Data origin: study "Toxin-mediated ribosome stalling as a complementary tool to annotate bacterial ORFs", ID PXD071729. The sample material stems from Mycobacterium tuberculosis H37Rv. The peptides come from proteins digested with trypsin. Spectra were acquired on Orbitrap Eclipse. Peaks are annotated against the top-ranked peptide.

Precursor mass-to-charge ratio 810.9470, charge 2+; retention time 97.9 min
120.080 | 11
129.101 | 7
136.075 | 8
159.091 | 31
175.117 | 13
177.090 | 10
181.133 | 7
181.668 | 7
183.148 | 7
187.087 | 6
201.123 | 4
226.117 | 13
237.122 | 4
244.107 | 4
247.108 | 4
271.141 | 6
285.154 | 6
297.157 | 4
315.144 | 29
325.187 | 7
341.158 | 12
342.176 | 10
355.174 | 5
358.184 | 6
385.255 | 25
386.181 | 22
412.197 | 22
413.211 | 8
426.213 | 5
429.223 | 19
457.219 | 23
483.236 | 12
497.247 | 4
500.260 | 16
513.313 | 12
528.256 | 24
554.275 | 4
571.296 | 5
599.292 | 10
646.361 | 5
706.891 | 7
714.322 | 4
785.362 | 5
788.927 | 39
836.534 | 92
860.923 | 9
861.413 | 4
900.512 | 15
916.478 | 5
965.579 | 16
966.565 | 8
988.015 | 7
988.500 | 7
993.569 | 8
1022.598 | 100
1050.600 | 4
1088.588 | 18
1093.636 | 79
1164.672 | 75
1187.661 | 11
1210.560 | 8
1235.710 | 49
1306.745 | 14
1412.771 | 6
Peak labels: y1 at 175.117 | y3 at 385.255 | y4 at 513.313 | y7 at 836.534 | y8 at 965.579 | y9 at 1022.598 | y10 at 1093.636 | y11 at 1164.672 | y12 at 1235.710 | y13 at 1306.745 | b3 at 315.144 | b4 at 386.181 | b5 at 457.219 | b6 at 528.256 | b7 at 599.292 | b9 at 785.362 | a5 at 429.223 | a6 at 500.260 | a7 at 571.296 | QP internal at 226.117 | GW internal at 244.107 | AAAG internal at 271.141 | AAAA internal at 285.154 | imm(W) at 159.091
Ranked matches:
1. AGWAAAAGEPLLQPLR (99%)
Chemical formula: C74H117N21O20
Intensity explained: 67%
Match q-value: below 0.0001